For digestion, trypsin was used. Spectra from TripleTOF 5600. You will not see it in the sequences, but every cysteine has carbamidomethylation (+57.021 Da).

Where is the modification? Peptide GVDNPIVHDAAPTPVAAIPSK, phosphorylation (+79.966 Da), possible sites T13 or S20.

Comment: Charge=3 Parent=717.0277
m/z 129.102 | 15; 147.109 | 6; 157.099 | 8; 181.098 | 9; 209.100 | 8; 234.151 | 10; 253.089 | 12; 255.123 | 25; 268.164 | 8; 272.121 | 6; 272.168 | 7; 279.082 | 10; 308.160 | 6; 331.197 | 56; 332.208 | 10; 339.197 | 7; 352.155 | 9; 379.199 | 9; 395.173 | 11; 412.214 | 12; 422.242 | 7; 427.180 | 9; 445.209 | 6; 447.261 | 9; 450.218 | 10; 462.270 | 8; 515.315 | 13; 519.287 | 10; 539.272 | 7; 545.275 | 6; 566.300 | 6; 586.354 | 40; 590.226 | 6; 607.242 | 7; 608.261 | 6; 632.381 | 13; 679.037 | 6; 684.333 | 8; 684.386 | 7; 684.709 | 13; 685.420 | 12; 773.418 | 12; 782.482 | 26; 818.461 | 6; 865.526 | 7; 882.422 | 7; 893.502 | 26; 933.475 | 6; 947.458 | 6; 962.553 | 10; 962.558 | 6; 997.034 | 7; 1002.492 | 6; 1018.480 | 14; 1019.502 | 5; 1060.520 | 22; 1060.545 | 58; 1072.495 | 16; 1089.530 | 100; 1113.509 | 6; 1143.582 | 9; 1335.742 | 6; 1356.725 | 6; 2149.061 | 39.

T13, not S20, is consistent with y3 at 331.197, y6 at 586.354 and y8 at 782.482. The modification sits at T13, so the peptide is GVDNPIVHDAAPT[Phospho]PVAAIPSK.

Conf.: 0.99
Annotation: 129.102 is a2, 157.099 is b2, 268.164 is internal PVA, 272.121 is b3, 331.197 is y3, 515.315 is y5, 545.275 is b11²⁺, 566.300 is y11²⁺, 586.354 is y6, 685.420 is y7, 782.482 is y8, 865.526 is y9-H3PO4, 947.458 is b9, 962.558 is y10-H3PO4, 1018.480 is b10, 1060.545 is y10, 1072.495 is b11-NH3, 1089.530 is b11, 1356.725 is y14-H3PO4, 2149.061 is precursor